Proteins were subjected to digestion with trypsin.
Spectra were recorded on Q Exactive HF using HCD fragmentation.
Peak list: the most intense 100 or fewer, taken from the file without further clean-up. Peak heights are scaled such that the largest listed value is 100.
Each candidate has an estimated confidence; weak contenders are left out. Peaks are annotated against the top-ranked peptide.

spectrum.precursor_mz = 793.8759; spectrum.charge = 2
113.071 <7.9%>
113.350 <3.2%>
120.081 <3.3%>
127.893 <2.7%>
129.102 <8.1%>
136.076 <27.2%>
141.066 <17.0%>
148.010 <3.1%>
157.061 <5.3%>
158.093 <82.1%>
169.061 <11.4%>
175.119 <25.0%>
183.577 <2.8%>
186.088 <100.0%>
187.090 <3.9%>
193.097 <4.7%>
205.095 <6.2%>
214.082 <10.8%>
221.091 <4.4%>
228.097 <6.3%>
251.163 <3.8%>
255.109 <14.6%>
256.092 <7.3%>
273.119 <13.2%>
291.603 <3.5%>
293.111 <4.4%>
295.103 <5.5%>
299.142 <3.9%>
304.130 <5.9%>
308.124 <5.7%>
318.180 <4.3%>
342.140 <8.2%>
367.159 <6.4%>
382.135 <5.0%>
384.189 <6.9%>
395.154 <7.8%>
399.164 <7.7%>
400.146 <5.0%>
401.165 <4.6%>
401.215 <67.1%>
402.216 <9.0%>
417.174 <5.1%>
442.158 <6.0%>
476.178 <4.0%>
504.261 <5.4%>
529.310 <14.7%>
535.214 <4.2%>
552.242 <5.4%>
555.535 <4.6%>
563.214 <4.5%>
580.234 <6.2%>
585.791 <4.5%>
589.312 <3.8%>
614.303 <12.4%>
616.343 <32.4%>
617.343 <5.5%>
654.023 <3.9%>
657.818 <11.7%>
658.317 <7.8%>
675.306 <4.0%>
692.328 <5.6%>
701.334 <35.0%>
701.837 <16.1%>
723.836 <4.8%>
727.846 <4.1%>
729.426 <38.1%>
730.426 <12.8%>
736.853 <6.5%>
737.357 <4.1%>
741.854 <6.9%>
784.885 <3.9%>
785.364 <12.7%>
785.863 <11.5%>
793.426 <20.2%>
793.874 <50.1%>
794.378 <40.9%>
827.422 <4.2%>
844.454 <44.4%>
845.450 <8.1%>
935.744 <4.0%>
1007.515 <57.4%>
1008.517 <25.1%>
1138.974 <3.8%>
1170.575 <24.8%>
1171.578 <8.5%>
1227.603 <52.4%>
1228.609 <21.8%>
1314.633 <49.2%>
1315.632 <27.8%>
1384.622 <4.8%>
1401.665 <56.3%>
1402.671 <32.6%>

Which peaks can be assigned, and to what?
y(1) +R at 175.119, y(3) +PE at 401.215, y(4) +K at 529.310, y(5) +S at 616.343, y(6) +L at 729.426, y(7) +D at 844.454, y(8) +Y at 1007.515, y(8)++ at 504.261, y(9) +Y at 1170.575, y(9)++ at 585.791, y(10) +G at 1227.603, y(10)++ at 614.303, y(11) +S at 1314.633, y(11)++ at 657.818, y(12) +S at 1401.665, y(12)++ at 701.334, y(13)++ +A at 736.853, b(2) +NA at 186.088, b(3) +S at 273.119, b(5) +SG at 417.174, b(6) +Y at 580.234, y(3)-NH3 at 384.189, y(7)-NH3 at 827.422, y(12)-H2O++ at 692.328, y(13)-H2O++ at 727.846, b(2)-NH3 at 169.061, b(3)-H2O at 255.109, b(3)-NH3 at 256.092, b(4)-H2O at 342.140, b(5)-H2O at 399.164, b(5)-NH3 at 400.146, b(6)-NH3 at 563.214, a(2) at 158.093, a(6) at 552.242, p-NH3++ at 785.364, p++ at 793.874, int GY-CO at 193.097, int GY at 221.091, int SGY at 308.124, int SSGY at 395.154, int YYD at 442.158, imm(Y) at 136.076, b(2) 13C at 187.090, y(3) 13C at 402.216, y(5) 13C at 617.343, y(11)++ 13C at 658.317, y(12)++ 13C at 701.837, y(6) 13C at 730.426, y(13)++ 13C at 737.357, p-NH3++ 13C at 785.863, p++ 13C at 794.378, y(7) 13C at 845.450, y(8) 13C at 1008.517, y(9) 13C at 1171.578, y(10) 13C at 1228.609, y(11) 13C at 1315.632, y(12) 13C at 1402.671

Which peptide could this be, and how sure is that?
* NASSGYYDLSKPER [99%]

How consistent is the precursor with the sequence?
The expected m/z is 793.8759, making the error 0.0 ppm.